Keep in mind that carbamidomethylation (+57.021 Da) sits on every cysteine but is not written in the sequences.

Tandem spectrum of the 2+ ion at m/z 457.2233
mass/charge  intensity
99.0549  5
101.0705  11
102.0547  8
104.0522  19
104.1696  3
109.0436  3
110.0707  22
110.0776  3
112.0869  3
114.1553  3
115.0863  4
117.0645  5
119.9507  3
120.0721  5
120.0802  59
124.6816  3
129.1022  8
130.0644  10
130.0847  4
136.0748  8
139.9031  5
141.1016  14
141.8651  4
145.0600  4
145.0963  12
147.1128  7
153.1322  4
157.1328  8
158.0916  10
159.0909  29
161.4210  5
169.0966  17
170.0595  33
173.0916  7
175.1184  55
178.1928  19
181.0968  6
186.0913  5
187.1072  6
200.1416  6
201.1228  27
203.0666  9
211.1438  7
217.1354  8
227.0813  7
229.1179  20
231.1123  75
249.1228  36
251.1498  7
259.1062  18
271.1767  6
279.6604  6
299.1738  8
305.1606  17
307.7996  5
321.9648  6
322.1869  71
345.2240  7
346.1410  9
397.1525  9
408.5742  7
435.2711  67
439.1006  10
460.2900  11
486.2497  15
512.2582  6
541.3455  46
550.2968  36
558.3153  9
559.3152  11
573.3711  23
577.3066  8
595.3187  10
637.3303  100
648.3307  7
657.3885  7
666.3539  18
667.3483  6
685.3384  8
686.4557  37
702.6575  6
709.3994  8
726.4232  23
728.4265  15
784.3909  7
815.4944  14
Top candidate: EFSDIFR
Confidence: 0.99
Mods: none
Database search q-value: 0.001
Organism: Homo sapiens
Peaks accounted for: y1 +R = 175.1184, y2 +F = 322.1869, y3 +I = 435.2711, y4 +D = 550.2968, y5 +S = 637.3303, y6 +F = 784.3909, y1-NH3 = 158.0916, y2-NH3 = 305.1606, b2-H2O = 259.1062, b3-H2O = 346.1410, a1 = 102.0547, a2 = 249.1228, imm(R-NH3) = 112.0869, imm(F) = 120.0802

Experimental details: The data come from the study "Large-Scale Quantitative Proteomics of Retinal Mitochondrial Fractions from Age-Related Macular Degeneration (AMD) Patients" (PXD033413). Source species: Homo sapiens. Sample details: material: retinal pigment epithelium, organelle-enriched fraction; clinical group: no AMD (Minnesota Grading System stage 1). Proteins were cut into peptides with trypsin. Instrument: Orbitrap Fusion Lumos.